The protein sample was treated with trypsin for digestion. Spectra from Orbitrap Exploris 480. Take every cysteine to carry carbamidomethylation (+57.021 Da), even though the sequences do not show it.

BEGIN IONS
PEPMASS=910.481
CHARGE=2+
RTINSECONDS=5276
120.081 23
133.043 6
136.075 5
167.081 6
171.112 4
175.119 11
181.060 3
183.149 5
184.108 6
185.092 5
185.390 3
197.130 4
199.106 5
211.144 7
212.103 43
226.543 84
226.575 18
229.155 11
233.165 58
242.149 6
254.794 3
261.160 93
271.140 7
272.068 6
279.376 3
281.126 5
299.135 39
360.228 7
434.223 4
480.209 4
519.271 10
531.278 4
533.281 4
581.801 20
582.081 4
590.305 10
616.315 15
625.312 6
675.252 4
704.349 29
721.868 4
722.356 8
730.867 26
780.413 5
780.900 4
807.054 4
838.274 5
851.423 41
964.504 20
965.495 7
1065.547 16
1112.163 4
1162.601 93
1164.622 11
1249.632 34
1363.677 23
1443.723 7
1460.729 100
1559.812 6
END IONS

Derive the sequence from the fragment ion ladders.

The precursor ion (m/z 910.481, charge 2+) has a neutral mass of 1818.947 Da.

y series, C-terminal end first, starting from the mass of water plus a proton (19.018):
y1 175.119: +156.101 = R
y ion 519.271: +344.152 = an unresolved gap
y ion 590.305: +71.034 = A
y ion 704.349: +114.044 = N
y ion 851.423: +147.074 = F
y ion 964.504: +113.081 = L/I
y ion 1065.547: +101.043 = T
y ion 1162.601: +97.054 = P
y ion 1249.632: +87.031 = S
y ion 1363.677: +114.045 = N
y ion 1460.729: +97.052 = P
y ion 1559.812: +99.083 = V
The last y ion falls 260.14 short of MH+, which corresponds to a mass that would fit F + L/I

For the b series, read from the N-terminus and start from a proton (1.007):
b2 261.160: +260.153 = a mass that would fit F + L/I
b3 360.228: +99.068 = V

These steps get as far as <gap 260.153>VPNSPTLFNA<gap 344.152>R, leaving the gaps open. Leu and Ile weigh the same, so both are written L.

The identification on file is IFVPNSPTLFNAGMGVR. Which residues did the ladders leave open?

The gap of 260.153 is IF, calculated 260.152.
The gap of 344.152 is GMGV, calculated 344.152.
The peptide's calculated mass is 1818.945 Da.

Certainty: confident, 99%
Assigned peaks:
m/z 1460.729: y14
m/z 1162.601: y11
m/z 261.160: b2
m/z 233.165: a2
m/z 212.103: internal PN
m/z 851.423: y8
m/z 299.135: internal PNS
m/z 1249.632: y12
m/z 704.349: y7
m/z 730.867: y14(2+)
m/z 120.081: imm. F
m/z 1363.677: y13
m/z 581.801: y11(2+)
m/z 964.504: y9
m/z 1065.547: y10
m/z 616.315: y12-18(2+)
m/z 175.119: y1
m/z 590.305: y6
m/z 519.271: y5
m/z 722.356: y14-17(2+)
m/z 360.228: b3
m/z 1559.812: y15
m/z 184.108: internal PN-28
m/z 167.081: internal SP-18
m/z 281.126: internal PNS-18
m/z 199.106: internal PT
m/z 185.092: internal SP
m/z 721.868: y14-18(2+)
m/z 197.130: internal VP
m/z 171.112: internal PT-28
m/z 533.281: y10(2+)